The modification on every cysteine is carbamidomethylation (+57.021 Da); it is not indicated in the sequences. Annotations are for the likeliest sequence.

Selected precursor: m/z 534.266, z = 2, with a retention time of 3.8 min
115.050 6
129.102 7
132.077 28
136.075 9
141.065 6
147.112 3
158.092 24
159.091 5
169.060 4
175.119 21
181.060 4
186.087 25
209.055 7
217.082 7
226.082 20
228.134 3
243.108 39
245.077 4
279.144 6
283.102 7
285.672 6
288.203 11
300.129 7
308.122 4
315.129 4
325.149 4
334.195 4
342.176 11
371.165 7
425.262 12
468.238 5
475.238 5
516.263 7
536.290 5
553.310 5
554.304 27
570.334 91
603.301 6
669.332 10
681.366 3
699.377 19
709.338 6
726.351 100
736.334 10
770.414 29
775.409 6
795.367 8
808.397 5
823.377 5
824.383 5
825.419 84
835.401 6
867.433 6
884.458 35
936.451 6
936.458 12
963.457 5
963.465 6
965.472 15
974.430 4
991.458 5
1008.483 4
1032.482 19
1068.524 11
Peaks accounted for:
175.119: y1
288.203: y2
425.262: y3
554.304: y4
669.332: y5
726.351: y6
825.419: y7
243.108: b2
342.176: b3
158.092: y1-NH3
536.290: y4-H2O
808.397: y7-NH3
936.451: y8-NH3
468.238: y8-H2O²⁺
226.082: b2-NH3
325.149: b3-NH3
217.082: internal-DE-CO
228.134: internal-QV
245.077: internal-DE
Candidate: NQVGDEHLR - firm
PTMs: none | Chemical formula: C43H70N16O16 | Calculated monoisotopic mass: 1066.5156 Da | Intensity explained: 45% | Cleavages seen: 7 of 8 | Measured neutral mass: 1066.517 Da

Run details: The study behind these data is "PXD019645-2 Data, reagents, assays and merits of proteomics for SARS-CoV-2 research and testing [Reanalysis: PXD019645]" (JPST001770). Peptides were generated by digestion with trypsin. Instrument: Orbitrap Fusion Lumos.